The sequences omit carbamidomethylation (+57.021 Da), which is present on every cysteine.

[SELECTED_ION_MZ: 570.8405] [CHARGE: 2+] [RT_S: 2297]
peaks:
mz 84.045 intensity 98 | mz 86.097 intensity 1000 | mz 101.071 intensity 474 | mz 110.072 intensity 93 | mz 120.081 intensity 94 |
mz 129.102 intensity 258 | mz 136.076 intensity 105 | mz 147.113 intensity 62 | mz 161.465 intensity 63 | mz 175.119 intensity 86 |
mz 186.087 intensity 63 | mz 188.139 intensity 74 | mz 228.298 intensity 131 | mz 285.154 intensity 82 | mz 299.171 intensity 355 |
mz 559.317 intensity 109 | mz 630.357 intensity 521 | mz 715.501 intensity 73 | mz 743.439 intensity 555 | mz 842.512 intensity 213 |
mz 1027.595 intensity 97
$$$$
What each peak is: 84.045 (Imm-E-18), 86.097 (Imm-L/I), 101.071 (Imm-Q), 175.119 (y(1)), 186.087 (int GQ), 285.154 (int GQV), 299.171 (b(3)), 559.317 (y(5)), 630.357 (y(6)), 743.439 (y(7)), 842.512 (y(8)), 1027.595 (y(10))
Interpretation: IGQVLALEAAR
Confidence: very strong, 99%
Explained intensity: 79%
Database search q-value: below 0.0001
Protein's organism: Caulobacter vibrioides
Precursor neutral mass: 1139.666 Da

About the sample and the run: The sample material stems from Caulobacter vibrioides. The study maps protein interaction partners of the cell-division regulator DipM and its autolysin targets in Caulobacter crescentus by crosslinking co-immunoprecipitation and mass spectrometry. These runs belong to the SdpA-FLAG bait experiment, in which the FLAG-tagged lytic transglycosylase SdpA is compared with an untagged SdpA control strain. Sample conditions: strain: NA1000 derivative; material: cells; extract: anti-FLAG co-immunoprecipitation after formaldehyde crosslinking. Cleaved with trypsin. The fragmentation method was HCD, and the measurements were made on Q Exactive Plus.